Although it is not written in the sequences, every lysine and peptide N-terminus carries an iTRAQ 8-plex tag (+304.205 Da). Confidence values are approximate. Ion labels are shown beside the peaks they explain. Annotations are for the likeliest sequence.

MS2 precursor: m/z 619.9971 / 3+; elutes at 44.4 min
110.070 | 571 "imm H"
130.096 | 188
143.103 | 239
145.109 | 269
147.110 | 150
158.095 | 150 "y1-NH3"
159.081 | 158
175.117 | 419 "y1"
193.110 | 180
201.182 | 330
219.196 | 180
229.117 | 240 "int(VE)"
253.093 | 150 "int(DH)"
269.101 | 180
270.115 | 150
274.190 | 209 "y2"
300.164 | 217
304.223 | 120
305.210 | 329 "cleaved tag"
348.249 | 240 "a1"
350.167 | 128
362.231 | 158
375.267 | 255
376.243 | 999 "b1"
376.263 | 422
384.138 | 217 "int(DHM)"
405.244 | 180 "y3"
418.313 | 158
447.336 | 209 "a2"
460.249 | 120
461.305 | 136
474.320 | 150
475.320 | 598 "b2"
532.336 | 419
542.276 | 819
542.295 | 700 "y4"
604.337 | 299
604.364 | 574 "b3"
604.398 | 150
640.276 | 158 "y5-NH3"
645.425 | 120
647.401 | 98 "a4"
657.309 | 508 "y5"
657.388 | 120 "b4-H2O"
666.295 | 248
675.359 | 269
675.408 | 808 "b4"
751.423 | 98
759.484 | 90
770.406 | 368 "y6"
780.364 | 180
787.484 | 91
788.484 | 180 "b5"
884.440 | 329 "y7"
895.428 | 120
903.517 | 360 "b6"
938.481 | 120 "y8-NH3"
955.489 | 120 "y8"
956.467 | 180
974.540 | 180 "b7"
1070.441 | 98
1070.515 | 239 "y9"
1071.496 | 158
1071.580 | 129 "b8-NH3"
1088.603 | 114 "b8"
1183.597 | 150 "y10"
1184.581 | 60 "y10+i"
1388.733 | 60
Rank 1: AVEAIDANIDHMVR
Conf.: high, 99%
Mods: only the fixed ones
Theoretical neutral mass: 1856.9721 Da
Intensity explained: 57%
Protein match: Methyltransferase (TEU_11650, A0A097QWV2)
Position in protein: 6-19
Precursor neutral mass: 1856.969 Da
Order taken from the database: none

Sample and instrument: This one is from Thermococcus eurythermalis. Sample conditions: strain: A501; material: cells; medium: Thermococcales rich medium; time: mid-exponential phase; mixed conditions: pH 4, pH 7 (control), pH 9; genome: CP008887-CP008888. Digestion enzyme: trypsin. Instrument for these spectra: TripleTOF 5600.